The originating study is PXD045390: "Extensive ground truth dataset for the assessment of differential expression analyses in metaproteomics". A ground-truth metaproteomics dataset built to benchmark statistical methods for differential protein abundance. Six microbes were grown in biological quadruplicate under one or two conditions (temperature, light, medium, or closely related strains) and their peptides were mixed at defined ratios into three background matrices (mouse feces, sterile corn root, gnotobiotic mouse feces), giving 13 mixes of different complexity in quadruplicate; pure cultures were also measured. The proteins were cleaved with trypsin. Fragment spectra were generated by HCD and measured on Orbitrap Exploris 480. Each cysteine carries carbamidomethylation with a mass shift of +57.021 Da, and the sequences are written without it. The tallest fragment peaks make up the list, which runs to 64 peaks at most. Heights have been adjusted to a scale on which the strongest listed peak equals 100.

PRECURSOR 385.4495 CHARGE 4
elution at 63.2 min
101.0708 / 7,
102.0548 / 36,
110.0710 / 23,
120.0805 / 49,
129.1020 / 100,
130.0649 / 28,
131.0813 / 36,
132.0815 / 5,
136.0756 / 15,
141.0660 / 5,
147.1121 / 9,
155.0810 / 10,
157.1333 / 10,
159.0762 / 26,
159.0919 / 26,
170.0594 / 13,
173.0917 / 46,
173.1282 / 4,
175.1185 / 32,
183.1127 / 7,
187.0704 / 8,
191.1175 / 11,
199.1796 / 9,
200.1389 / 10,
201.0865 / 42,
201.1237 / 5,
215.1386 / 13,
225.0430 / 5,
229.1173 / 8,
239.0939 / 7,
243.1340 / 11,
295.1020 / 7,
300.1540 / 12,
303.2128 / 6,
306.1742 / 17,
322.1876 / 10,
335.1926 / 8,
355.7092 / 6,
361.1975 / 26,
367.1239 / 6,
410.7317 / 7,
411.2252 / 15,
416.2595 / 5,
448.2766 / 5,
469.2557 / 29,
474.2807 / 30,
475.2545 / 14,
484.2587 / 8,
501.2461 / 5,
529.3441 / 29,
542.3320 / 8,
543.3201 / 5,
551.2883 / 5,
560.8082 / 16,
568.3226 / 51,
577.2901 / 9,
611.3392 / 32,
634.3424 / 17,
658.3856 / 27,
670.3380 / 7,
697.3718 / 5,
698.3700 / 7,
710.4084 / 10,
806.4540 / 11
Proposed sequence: AKWGEEQVHIWR (very likely)
Mods: none | Molecular formula: C71H103N21O18 | Mass error: -6.6 ppm | Intensity explained: 29% | Backbone bonds with an ion: 8 of 11 | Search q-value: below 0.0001 | Precursor neutral mass: 1537.769 Da | Order not shown by the fragments: A1-K2, G4-E5, E6-Q7
Ions assigned: 102.0548 [immonium E], 611.3392 [y4], 175.1185 [y1], 474.2807 [y3], 159.0919 [immonium W], 361.1975 [y2], 110.0710 [immonium H], 306.1742 [y4²⁺], 411.2252 [y6-NH3²⁺], 475.2545 [y7-H2O²⁺], 710.4084 [y5], 200.1389 [b2], 577.2901 [y9²⁺], 484.2587 [y7²⁺], 101.0708 [immonium Q], 183.1127 [b2-NH3], 355.7092 [y5²⁺], 501.2461 [internal KWGE]